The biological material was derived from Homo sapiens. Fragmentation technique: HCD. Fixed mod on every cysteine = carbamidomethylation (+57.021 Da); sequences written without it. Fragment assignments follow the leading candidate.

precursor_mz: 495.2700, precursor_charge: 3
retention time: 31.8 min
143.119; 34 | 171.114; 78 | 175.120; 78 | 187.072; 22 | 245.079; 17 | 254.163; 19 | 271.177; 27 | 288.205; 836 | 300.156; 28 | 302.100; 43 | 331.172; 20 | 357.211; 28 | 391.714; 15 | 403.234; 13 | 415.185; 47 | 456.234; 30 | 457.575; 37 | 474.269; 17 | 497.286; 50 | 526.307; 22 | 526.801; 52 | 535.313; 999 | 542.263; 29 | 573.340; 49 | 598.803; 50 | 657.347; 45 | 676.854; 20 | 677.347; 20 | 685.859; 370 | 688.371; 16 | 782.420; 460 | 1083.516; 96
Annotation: 175.120 -> y1+ | 288.205 -> y2+ | 403.234 -> y3+ | 474.269 -> y4+ | 573.340 -> y5+ | 688.371 -> y6+ | 535.313 -> y9++ | 657.347 -> y11++ | 685.859 -> y12++ | 457.575 -> y12+++ | 171.114 -> b2+ | 300.156 -> b3+ | 415.185 -> b4+ | 456.234 -> b8++ | 598.803 -> b11++ | 271.177 -> y2-NH3+ | 526.307 -> y9-H2O++ | 526.801 -> y9-NH3++ | 676.854 -> y12-H2O++ | 677.347 -> y12-NH3++ | 143.119 -> a2+ | 187.072 -> int. GE | 245.079 -> int. ED | 254.163 -> int. PR | 302.100 -> int. GED | 497.286 -> int. DPRK
Top hit: LGEDPRKDVADIR (0.99)
Mods: none
Formula: C62H106N20O22
Precursor mass error: +6.1 ppm
Share of listed intensity explained: 82%
Protein match: tRNA wybutosine-synthesizing protein 5 (TYW5, A2RUC4)
Organism: Homo sapiens
Precursor neutral mass: 1482.788 Da
Stretches of unproven order: P5-K7